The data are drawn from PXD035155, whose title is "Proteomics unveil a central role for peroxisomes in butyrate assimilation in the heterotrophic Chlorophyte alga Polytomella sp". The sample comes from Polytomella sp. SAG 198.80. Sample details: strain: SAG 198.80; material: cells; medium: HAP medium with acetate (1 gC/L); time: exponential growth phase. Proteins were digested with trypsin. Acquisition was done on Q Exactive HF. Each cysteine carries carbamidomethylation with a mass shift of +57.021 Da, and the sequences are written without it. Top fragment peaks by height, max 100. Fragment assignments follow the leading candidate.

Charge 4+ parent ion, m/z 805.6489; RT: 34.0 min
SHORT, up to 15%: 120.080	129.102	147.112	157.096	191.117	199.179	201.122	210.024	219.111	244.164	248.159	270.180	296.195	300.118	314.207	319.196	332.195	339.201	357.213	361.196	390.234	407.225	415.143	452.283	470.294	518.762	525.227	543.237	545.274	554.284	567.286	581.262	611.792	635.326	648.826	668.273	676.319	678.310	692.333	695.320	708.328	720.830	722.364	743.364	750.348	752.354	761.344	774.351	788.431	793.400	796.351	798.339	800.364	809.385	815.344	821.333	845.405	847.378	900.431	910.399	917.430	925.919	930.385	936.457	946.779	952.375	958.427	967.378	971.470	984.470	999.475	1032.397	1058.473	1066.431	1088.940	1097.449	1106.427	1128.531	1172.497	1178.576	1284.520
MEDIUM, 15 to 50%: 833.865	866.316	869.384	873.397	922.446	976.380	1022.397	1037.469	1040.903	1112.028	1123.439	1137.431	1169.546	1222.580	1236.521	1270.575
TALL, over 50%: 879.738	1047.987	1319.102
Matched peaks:
147.112  y1 +K
248.159  y2 +T
319.196  y3 +A
390.234  y4 +A
635.326  y7 +SSA
722.364  y8 +S
793.400  y9 +A
922.446  y10 +E
1037.469  y11 +D
1222.580  y13 +GK
611.792  y13²⁺
676.319  y14²⁺ +E
833.865  y17²⁺ +GEE
869.384  y18²⁺ +A
925.919  y19²⁺ +I
1047.987  y21²⁺ +PF
1112.028  y22²⁺ +K
1169.546  y23²⁺ +D
1270.575  y25²⁺ +SD
847.378  y25³⁺
1319.102  y26²⁺ +P
879.738  y26³⁺
917.430  y27³⁺ +L
157.096  b2 +GV
270.180  b3 +L
470.294  b5 +LS
796.351  y16-H2O²⁺
452.283  b5-H2O
129.102  a2
201.122  int(LS)
296.195  int(LLS-H2O)
300.118  int(PSD)
314.207  int(LLS)
332.195  int(FIA)
415.143  int(PSDD)
543.237  int(PSDDK)
120.080  immonium F
Best hit: GVLLSLPSDDKPFIAGEEEGKDEASSSAAATK
Assignment confidence: confident
Molecular formula: C138H223N35O53 | Monoisotopic mass: 3218.5830 Da | Precursor mass error: -5.1 ppm | Explained intensity: 51% | Neutral mass: 3218.566 Da | Residues whose order the peaks leave open: G1-V2, L4-S5, S8-D9, P12-F13, G16-E18, G20-K21, S26-A28